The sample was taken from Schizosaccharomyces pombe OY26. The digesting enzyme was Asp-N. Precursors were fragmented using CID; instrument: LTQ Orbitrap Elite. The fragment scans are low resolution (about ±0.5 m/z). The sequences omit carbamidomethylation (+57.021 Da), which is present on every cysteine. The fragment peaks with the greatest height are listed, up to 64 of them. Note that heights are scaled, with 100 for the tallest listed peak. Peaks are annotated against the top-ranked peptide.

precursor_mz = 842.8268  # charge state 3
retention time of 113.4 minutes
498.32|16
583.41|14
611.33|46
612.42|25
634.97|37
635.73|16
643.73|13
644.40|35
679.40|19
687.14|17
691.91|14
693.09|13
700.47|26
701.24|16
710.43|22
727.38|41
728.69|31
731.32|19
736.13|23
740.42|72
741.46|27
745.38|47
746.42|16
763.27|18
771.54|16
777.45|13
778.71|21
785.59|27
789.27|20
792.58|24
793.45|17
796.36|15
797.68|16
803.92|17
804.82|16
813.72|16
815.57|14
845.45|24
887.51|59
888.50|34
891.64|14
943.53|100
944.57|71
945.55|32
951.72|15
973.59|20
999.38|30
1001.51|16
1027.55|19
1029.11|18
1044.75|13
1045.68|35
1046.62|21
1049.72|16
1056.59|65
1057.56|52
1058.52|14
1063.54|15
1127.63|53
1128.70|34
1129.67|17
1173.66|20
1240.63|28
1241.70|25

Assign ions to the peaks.
  943.53 y9
  1056.59 y10
  1127.63 y11
  1240.63 y12
  498.32 b4
  611.33 b5
  740.42 b6
  887.51 b7
  1045.68 b9
  1173.66 b10
  700.47 b12++
  736.13 b13++
  1027.55 b9-H2O
  634.97 b11-H2O++
  583.41 a5
  888.50 b7 iso1
  1057.56 y10 iso1
  1128.70 y11 iso1
  1241.70 y12 iso1

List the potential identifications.
DRLLIEFGTKILAIVPGRVSTEV
Confidence: 99%

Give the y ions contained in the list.
y9, y10, y11 and y12.

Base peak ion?
At m/z 943.53 the ion is y9, which denotes the last 9 residues (VPGRVSTEV), charge 1+.

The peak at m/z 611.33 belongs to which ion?
That's b5 at m/z 611.33, in other words the first 5 residues (DRLLI), charge 1+.

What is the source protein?
Transaldolase (tal1, O42700), residues 75 to 97.